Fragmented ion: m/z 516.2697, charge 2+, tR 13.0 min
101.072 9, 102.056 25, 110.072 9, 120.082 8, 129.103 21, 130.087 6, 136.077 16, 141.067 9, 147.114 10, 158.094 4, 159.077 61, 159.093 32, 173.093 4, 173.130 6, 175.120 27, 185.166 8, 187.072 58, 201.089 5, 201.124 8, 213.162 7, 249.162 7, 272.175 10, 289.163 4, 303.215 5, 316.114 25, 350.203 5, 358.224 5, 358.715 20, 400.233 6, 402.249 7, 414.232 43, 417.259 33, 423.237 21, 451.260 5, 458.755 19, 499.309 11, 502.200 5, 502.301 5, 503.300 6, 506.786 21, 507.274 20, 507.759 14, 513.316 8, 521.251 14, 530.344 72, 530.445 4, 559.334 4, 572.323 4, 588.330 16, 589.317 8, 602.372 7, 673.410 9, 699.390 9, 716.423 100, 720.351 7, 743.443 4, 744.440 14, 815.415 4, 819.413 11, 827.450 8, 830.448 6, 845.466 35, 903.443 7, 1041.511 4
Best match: DAEWLNRK
Chance of being right: 99%
Mods: none
Molecular formula: C45H70N14O14
Calculated mass: 1030.5196 Da
Precursor error: +5.1 ppm
Matched intensity: 66%
Backbone bonds with an ion: 7 of 7
Species: Acididesulfobacillus acetoxydans
Measured neutral mass: 1030.525 Da
Identified fragments: {"y_1": 147.114, "y_2": 303.215, "y_3": 417.259, "y_4": 530.344, "y_5": 716.423, "y_5^2+": 358.715, "y_6": 845.466, "y_6^2+": 423.237, "y_7^2+": 458.755, "b_2": 187.072, "b_3": 316.114, "b_4": 502.200, "y_1-H2O": 129.103, "y_1-NH3": 130.087, "y_3-NH3": 400.233, "y_4-NH3": 513.316, "y_5-NH3": 699.390, "y_5-NH3^2+": 350.203, "y_6-H2O": 827.450, "y_6-H2O^2+": 414.232, "a_2": 159.077, "precursor-NH3^2+": 507.759, "int. AE-CO": 173.093, "int. AE": 201.089, "immonium E": 102.056, "immonium W": 159.093}

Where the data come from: Source organism: Acididesulfobacillus acetoxydans. Recorded for this sample: strain: DSM 29876; material: cells; medium: anoxic basal medium with glycerol and yeast extract; time: mid-exponential phase; treatment: nitrate as electron acceptor (20 mM nitrate). Proteolytic enzyme: trypsin. Which instrument and fragmentation? Orbitrap Exploris 480 and HCD.